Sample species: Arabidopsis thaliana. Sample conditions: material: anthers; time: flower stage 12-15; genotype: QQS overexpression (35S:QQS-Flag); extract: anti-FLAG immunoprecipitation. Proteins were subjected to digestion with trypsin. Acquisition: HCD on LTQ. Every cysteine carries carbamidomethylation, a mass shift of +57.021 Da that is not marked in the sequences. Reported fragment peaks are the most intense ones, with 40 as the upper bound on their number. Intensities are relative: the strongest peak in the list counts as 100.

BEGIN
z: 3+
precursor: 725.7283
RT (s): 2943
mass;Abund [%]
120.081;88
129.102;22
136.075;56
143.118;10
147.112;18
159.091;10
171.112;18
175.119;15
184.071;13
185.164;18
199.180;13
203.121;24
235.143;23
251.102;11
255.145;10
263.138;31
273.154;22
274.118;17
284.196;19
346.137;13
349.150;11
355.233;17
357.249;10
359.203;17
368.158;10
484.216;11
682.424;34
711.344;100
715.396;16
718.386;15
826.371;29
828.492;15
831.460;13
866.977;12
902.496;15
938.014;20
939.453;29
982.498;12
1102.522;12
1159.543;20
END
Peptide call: GSGVAAASTYLQHHIPLIPSR
Assignment confidence: highly likely, 90%
Modified residues: none
Elemental formula: C97H155N29O28
Monoisotopic mass: 2174.1596 Da
Mass error: +1.6 ppm
Share of listed intensity explained: 22%
Cleavage: one end was not made by the enzyme
Order taken from the database: G1-V4, S8-I15, P16-I18, P19-S20
Assignments: 136.08 is Imm-Y | 175.12 is y1 | 184.07 is b3-H2O | 359.20 is y3 | 682.42 is y6 | 831.46 is y14++ | 866.98 is y15++ | 902.50 is y16++ | 938.01 is y17++